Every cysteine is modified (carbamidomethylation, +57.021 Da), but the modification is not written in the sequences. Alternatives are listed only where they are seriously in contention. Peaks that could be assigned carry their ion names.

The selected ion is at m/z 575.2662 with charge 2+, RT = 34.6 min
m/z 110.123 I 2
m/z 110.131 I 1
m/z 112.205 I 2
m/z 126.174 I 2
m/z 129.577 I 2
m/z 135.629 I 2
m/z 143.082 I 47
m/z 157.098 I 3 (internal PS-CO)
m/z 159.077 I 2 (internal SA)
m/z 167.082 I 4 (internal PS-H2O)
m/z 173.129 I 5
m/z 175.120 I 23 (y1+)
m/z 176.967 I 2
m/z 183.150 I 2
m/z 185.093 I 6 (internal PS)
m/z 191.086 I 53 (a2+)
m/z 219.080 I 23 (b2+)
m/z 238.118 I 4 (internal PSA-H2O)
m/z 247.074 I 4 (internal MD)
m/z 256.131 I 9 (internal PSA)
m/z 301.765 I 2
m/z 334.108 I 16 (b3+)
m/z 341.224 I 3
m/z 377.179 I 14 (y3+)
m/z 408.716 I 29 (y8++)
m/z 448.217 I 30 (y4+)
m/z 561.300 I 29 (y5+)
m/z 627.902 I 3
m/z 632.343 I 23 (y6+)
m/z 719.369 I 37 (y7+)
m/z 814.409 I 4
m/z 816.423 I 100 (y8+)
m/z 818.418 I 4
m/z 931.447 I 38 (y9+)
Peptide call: SMDPSALASDR
How sure: very high, 99%
Alternative assignments: nothing close
Calculated monoisotopic mass: 1148.5132 Da; Organism: Homo sapiens; Neutral mass: 1148.518 Da; Residues whose order the peaks leave open: S1-M2, S9-D10

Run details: Organism of origin: Homo sapiens. Enzyme: trypsin. The method of fragmentation was HCD.